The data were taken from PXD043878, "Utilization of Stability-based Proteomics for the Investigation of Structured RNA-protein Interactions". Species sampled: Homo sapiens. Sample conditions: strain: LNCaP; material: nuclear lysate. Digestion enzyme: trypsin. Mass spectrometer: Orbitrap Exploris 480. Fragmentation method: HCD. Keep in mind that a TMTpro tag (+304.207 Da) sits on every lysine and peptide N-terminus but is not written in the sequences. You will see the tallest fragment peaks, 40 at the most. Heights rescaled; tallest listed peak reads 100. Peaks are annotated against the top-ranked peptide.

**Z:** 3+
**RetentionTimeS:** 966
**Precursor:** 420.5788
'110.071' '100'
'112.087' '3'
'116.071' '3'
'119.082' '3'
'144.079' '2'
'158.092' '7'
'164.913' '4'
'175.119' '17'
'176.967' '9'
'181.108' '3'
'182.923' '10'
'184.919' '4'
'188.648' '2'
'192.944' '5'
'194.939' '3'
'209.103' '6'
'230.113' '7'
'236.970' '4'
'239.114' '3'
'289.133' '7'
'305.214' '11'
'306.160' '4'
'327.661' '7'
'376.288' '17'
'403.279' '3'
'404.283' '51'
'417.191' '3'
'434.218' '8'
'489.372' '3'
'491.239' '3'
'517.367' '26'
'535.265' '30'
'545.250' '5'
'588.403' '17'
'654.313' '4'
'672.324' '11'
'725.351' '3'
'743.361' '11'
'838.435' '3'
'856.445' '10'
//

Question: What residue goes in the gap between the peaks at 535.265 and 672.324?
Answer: Here the gap is 137.059, a match for histidine (H) with its residue mass of 137.059.

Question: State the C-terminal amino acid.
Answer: Arginine (R).

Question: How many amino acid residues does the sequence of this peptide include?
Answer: Residues: 8.

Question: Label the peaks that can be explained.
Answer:
175.119: y1 +R
306.160: y2 +M
434.218: y3 +Q
535.265: y4 +T
672.324: y5 +H
743.361: y6 +A
856.445: y7 +I
404.283: b1 +V
517.367: b2 +I
588.403: b3 +A
158.092: y1-17
289.133: y2-17
417.191: y3-17
654.313: y5-18
327.661: y5-18(2+)
725.351: y6-18
838.435: y7-18
376.288: a1
489.372: a2
181.108: internal-AH-28
209.103: internal-AH
230.113: internal-TQ
239.114: internal-HT
110.071: imm. H
112.087: imm. R-17
305.214: intact tag

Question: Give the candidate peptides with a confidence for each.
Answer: VIAHTQMR
Probability: 99%

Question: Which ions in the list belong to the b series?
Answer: b1, b2 and b3.

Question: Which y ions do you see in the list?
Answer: y1, y2, y3, y4, y5, y6 and y7.

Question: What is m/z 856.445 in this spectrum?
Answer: m/z 856.445 is y7: the last 7 residues (IAHTQMR), charge 1+.

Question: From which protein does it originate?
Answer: Large ribosomal subunit protein uL3 (RPL3, P39023), residues 162 to 169.